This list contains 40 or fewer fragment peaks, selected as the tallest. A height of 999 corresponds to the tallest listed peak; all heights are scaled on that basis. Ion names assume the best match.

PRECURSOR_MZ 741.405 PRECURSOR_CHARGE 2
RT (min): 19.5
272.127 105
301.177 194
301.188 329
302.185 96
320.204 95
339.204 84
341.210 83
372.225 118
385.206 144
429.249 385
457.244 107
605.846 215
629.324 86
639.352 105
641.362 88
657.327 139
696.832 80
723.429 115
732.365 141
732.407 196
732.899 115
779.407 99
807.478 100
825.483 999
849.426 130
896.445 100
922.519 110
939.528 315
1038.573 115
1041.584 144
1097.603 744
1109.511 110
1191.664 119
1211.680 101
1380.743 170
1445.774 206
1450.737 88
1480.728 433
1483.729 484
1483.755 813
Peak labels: y3 +PGK 301.188; y4 +A 372.225; y5 +G 429.249; y9 825.483; y10 +N 939.528; y12 +GT 1097.603; y13++ +L 605.846; y14++ +A 641.362; b3 +EAA 272.127; b4 +L 385.206; b7 +GTN 657.327; y9-H2O 807.478; a7 629.324; precursor-H2O++ 732.407; precursor-NH3++ 732.899
Candidate sequences:
1. EAALGTNPISVGAPGK - 99%
Elemental formula: C64H108N18O22 | Theoretical neutral mass: 1480.7886 Da | Backbone bonds with an ion: 8 of 15 | Order not fixed by the main ion series: E1-A2, G5-T6, P8-V11, P14-K16

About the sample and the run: Digestion protease: trypsin. The mass spectrometer was timsTOF Pro.